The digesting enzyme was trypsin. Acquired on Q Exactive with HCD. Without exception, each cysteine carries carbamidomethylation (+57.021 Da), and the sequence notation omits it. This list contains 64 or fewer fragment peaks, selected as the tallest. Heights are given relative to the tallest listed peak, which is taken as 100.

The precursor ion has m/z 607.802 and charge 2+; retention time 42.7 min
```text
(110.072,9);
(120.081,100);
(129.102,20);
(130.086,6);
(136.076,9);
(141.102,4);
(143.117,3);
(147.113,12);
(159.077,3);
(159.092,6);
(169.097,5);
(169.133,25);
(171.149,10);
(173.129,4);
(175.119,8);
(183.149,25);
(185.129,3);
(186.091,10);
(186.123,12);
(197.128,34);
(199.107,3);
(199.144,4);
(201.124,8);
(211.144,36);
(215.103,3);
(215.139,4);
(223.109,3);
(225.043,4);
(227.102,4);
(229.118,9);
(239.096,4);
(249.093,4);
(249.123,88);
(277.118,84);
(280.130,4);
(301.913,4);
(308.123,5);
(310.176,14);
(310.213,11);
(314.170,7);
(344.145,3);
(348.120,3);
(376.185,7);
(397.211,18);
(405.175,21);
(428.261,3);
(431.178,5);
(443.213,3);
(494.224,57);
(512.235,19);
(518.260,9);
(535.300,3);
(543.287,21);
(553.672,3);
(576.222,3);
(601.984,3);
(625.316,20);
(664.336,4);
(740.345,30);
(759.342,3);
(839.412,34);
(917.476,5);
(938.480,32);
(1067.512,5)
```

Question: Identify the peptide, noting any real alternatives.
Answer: FEVVDIDSYK
Confidence: very strong, 99%

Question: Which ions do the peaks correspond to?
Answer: imm F 120.081 | y1-H2O 129.102 | y1-NH3 130.086 | imm Y 136.076 | y1 147.113 | int(VV-CO) 171.149 | int(VV) 199.144 | int(EV-CO) 201.124 | int(VD) 215.103 | int(EV) 229.118 | a2 249.123 | b2 277.118 | y2 310.176 | int(VVD) 314.170 | int(DID) 344.145 | b3 376.185 | y3 397.211 | int(DIDS) 431.178 | int(EVVD) 443.213 | y4-H2O 494.224 | y4 512.235 | y5 625.316 | y6 740.345 | y7 839.412 | y8 938.480 | y9 1067.512

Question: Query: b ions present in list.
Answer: b2 and b3.